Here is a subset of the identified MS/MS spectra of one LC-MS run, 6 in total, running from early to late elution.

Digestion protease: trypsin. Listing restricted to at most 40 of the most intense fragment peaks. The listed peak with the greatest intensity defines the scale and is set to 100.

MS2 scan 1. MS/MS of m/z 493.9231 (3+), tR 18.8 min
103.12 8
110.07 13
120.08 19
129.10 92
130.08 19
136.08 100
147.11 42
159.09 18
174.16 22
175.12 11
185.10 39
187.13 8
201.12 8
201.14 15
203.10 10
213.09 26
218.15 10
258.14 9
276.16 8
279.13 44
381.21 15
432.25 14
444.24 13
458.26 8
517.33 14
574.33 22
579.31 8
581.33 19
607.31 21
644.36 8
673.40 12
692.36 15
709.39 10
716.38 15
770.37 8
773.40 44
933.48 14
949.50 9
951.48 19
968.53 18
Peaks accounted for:
218.15	y2
381.21	y3
581.33	y5
709.39	y6
444.24	b4
607.31	b5
770.37	b6
129.10	y1-H2O
201.12	y2-NH3
692.36	y6-NH3
579.31	a5
136.08	Imm-Y
Best hit: KVTDYYQSIYAK selected as M+1 (0.99)
Explained intensity: 39% | Bond coverage: 6 of 11

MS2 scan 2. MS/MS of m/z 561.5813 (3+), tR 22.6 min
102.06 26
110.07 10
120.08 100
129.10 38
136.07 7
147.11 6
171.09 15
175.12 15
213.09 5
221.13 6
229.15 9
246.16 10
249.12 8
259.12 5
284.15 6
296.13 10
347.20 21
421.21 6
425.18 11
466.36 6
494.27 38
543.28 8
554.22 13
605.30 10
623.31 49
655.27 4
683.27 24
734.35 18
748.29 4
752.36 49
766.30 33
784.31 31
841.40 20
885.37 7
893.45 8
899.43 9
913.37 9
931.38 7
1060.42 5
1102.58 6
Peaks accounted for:
246.16	y2
347.20	y3
494.27	y4
623.31	y5
752.36	y6
899.43	y7
296.13	b3
425.18	b4
213.09	b4++
554.22	b5
683.27	b6
784.31	b7
931.38	b8
1060.42	b9
605.30	y5-H2O
734.35	y6-H2O
766.30	b7-H2O
913.37	b8-H2O
655.27	a6
102.06	Imm-E
110.07	Imm-H
120.08	Imm-F
Best hit: SAHEEETFEEFTAR (0.99)
Error: +0.0 ppm | Explained intensity: 73% | Bond coverage: 10 of 13

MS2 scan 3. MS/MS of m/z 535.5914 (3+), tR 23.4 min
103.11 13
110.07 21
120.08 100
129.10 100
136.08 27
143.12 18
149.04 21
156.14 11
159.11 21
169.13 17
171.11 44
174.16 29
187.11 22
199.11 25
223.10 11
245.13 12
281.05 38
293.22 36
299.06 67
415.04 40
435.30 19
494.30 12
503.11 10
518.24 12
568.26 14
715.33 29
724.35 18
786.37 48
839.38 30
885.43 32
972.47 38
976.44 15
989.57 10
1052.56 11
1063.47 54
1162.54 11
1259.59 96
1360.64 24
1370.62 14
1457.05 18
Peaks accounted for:
494.30	y4
724.35	y6
839.38	y7
976.44	y8
1063.47	y9
1162.54	y10
1259.59	y11
1360.64	y12
245.13	b2
129.10	y1-H2O
110.07	Imm-H
120.08	Imm-F
136.08	Imm-Y
Best hit: FPTPVSHN(+0.98)DDLYAK (0.99)
Error: +0.3 ppm | Explained intensity: 44% | Bond coverage: 8 of 13

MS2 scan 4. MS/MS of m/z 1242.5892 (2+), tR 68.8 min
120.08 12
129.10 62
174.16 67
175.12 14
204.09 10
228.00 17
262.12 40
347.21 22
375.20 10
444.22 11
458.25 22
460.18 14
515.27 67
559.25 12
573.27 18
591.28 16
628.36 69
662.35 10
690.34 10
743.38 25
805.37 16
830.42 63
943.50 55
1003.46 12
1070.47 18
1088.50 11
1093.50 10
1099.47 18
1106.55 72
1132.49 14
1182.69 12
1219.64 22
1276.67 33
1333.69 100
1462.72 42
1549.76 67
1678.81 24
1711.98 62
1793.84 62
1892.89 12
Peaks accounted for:
175.12	y1
458.25	y3
515.27	y4
628.36	y5
743.38	y6
830.42	y7
943.50	y8
1106.55	y9
1219.64	y10
1276.67	y11
1333.69	y12
1462.72	y13
1549.76	y14
1678.81	y15
1793.84	y16
1892.89	y17
262.12	b3
375.20	b4
591.28	b6
690.34	b7
805.37	b8
444.22	b5-H2O
573.27	b6-H2O
1132.49	b11-H2O
347.21	a4
662.35	a7
120.08	Imm-F
Best hit: FGGLSEVDESEGGLYLSDIGPWR selected as M+1 (0.99)
Explained intensity: 74% | Bond coverage: 18 of 22

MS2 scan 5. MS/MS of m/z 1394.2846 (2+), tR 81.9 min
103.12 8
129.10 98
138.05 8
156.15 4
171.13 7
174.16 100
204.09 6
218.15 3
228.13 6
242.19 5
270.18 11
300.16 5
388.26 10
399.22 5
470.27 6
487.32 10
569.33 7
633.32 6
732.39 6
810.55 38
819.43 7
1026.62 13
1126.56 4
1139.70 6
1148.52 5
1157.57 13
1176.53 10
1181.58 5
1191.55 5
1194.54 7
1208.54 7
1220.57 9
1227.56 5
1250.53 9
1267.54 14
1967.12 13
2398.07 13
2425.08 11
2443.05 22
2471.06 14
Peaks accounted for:
218.15	y2
388.26	y4
487.32	y5
810.55	y8
1026.62	y10
1139.70	y11
1967.12	y20
270.18	b3
569.33	b6
732.39	b7
819.43	b8
129.10	y1-H2O
242.19	a3
300.16	internal VEA
399.22	internal VVEA
Best hit: GIVVEAYSPLGSGTSDIITDPIIVGLAK selected as M+2 (0.90)
Explained intensity: 44% | Bond coverage: 10 of 27

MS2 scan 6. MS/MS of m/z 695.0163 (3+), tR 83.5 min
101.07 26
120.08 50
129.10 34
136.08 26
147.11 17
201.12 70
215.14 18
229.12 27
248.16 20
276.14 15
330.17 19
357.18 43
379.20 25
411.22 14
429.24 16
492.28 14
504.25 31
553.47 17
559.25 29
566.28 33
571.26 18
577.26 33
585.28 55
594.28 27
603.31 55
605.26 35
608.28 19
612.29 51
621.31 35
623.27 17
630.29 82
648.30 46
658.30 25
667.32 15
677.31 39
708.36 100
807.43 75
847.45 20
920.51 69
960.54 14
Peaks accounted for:
147.11	y1
248.16	y2
379.20	y3
492.28	y4
708.36	y6
807.43	y7
920.51	y8
229.12	b2
357.18	b3
504.25	b4
129.10	y1-H2O
201.12	a2
276.14	internal QF
330.17	internal SEI
429.24	internal N(+0.98)SLL
101.07	Imm-Q
120.08	Imm-F
Best hit: DIQFVEDN(+0.98)SLLVSEIMTK selected as M+1 (0.85); else none of these (0.15)
Explained intensity: 47% | Bond coverage: 10 of 17